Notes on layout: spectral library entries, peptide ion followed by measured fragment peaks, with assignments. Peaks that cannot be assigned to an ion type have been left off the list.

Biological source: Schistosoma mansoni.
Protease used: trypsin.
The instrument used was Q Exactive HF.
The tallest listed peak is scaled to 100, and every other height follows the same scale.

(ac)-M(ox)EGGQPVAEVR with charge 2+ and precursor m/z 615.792
670.386  100.00 y6
1041.528  33.62 y10
190.053  33.47 b1
912.489  28.78 y9
175.118  19.49 y1
143.118  17.69 internal VA-CO
229.118  16.06 internal EV
274.186  15.47 y2
855.469  12.95 y8
798.446  7.99 y7
171.112  6.52 internal VA
243.109  5.26 internal GGQ
201.123  5.19 internal EV-CO
244.092  5.02 internal EGG
376.117  4.35 b3
255.098  4.24 b2-CH4SO
1023.512  4.24 y10-H2O
319.095  3.87 b2
186.087  3.44 internal GQ
474.271  3.44 y4
197.128  3.37 internal PV
397.208  3.30 internal PVAE
162.058  3.15 a1
583.790  3.11 precursor-CH4SO²⁺
372.149  3.01 internal EGGQ
102.055  2.49 Imm-E
187.071  2.35 internal EG
403.230  2.24 y3
ID confidence: very high

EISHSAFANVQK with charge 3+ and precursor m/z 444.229
120.081  100.00 Imm-F
607.283  50.39 b6-H2O
536.245  38.94 b5-H2O
754.349  25.29 b7-H2O
559.318  25.12 y5
258.144  21.90 y2-NH3
129.102  20.43 y1-H2O
488.281  19.08 y4
449.213  17.79 b4-H2O
110.072  17.20 Imm-H
257.160  14.23 y2-H2O
225.098  13.99 internal SH
275.171  12.45 y2
147.113  12.18 y1
374.239  12.15 y3
215.139  11.57 a2
186.087  10.85 internal AN
471.256  10.13 y4-NH3
285.155  9.43 internal ANV
130.086  8.97 y1-NH3
864.455  8.40 y8
706.387  7.20 y6
101.071  6.01 Imm-Q
186.124  5.86 internal NV-CO
542.293  4.74 y5-NH3
228.133  3.97 internal VQ
939.436  3.85 b9-H2O
312.130  3.72 internal SHS
197.103  3.43 internal SH-CO
214.118  3.29 internal NV
201.123  3.11 internal IS
191.117  3.09 internal AF-CO
219.112  3.00 internal AF
294.120  2.26 internal SHS-H2O
ID confidence: very high

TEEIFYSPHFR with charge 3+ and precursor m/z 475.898
806.393  100.00 y6
953.460  91.99 y7
643.329  90.28 y5
556.298  83.64 y4
203.102  63.13 a2
120.081  59.77 Imm-F
215.139  42.97 internal EI-CO
136.075  36.08 Imm-Y
231.097  34.20 b2
283.143  24.67 internal FY-CO
459.245  17.25 y3
243.133  14.09 internal EI
185.092  13.13 internal SP
322.186  12.72 y2
175.118  11.74 y1
102.055  11.65 Imm-E
233.164  11.20 internal IF-CO
360.139  10.60 b3
539.271  8.98 y4-NH3
235.118  7.06 internal PH
259.092  6.79 internal EE
311.139  6.63 internal FY
1066.544  6.55 y8
442.219  6.51 y3-NH3
625.318  6.08 y5-H2O
261.159  5.74 internal IF
110.071  5.34 Imm-H
213.087  5.23 b2-H2O
788.385  5.02 y6-H2O
251.102  3.87 internal YS
225.123  3.55 internal EI-H2O
241.082  3.54 internal EE-H2O
167.081  3.47 internal SP-H2O
223.107  3.40 internal YS-CO
936.443  3.05 y7-NH3
626.308  2.37 y5-NH3
342.129  2.22 b3-H2O
285.134  2.21 internal HF
278.654  1.71 y4²⁺
230.127  1.70 y3²⁺
ID confidence: very high